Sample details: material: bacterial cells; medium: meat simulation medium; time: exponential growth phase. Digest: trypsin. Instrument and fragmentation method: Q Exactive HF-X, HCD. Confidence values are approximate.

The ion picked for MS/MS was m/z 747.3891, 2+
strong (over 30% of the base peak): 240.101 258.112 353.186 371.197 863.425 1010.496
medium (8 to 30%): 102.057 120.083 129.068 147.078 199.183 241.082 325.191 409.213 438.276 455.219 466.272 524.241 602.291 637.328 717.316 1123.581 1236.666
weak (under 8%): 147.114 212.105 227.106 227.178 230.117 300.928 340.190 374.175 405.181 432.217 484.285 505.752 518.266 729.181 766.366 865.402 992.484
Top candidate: EQLIFPEIDFDK
Confidence: firm
Theoretical neutral mass: 1492.7450 Da; Precursor mass error: +12.5 ppm; Bond coverage: 9 of 11; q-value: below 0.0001; Protein's organism: Leuconostoc gelidum; Observed mass: 1492.764 Da
Explained peaks: 147.114 (y1) | 409.213 (y3) | 524.241 (y4) | 637.328 (y5) | 766.366 (y6) | 863.425 (y7) | 432.217 (y7^2) | 1010.496 (y8) | 505.752 (y8^2) | 1123.581 (y9) | 1236.666 (y10) | 258.112 (b2) | 371.197 (b3) | 484.285 (b4) | 992.484 (y8-H2O) | 240.101 (b2-H2O) | 241.082 (b2-NH3) | 353.186 (b3-H2O) | 466.272 (b4-H2O) | 102.057 (a1) | 230.117 (a2) | 199.183 (int LI-CO) | 227.106 (int PE) | 227.178 (int LI) | 340.190 (int PEI) | 374.175 (int FPE) | 455.219 (int PEID) | 602.291 (int PEIDF) | 717.316 (int PEIDFD) | 120.083 (imm. F)